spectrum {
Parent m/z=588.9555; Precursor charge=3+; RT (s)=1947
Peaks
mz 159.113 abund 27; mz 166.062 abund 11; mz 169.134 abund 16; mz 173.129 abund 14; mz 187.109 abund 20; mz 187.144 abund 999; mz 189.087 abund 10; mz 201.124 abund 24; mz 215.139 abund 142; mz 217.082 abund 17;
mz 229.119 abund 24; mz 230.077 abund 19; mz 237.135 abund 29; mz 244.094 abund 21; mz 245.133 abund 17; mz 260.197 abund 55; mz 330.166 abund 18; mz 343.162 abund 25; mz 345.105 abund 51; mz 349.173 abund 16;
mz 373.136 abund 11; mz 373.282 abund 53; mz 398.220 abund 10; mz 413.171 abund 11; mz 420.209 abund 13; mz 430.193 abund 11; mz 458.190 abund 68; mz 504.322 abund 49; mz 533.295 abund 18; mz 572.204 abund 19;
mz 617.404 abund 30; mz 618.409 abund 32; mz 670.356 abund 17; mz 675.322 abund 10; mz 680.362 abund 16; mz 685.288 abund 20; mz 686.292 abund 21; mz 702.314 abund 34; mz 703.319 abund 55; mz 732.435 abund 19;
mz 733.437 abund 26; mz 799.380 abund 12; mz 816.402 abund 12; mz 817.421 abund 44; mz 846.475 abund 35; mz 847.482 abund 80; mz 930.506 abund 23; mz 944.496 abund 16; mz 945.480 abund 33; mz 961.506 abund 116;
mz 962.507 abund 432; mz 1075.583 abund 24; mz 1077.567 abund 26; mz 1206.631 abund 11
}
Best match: VSENEEFIFHLASDK
Reliability: 90%
Could also be: nothing close
Formula: C79H117N19O27
Precursor error: +4.6 ppm
Intensity explained: 8%
Backbone bonds with an ion: 10 of 14
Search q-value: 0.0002
Neutral mass: 1763.845 Da
Matched peaks: 159.11 (a2), 187.11 (b2), 349.17 (y3), 413.17 (b4-17), 420.21 (y4), 430.19 (b4), 533.30 (y5), 670.36 (y6), 817.42 (y7), 930.51 (y8), 1077.57 (y9), 1206.63 (y10)

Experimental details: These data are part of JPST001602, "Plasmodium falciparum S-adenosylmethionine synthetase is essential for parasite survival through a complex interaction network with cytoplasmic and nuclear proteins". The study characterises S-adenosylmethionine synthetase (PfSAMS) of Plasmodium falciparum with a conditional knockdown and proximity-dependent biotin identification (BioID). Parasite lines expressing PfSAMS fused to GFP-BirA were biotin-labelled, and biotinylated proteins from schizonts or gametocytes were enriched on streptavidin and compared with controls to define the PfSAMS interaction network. Proteins were cut into peptides with trypsin. Fragmentation technique: HCD.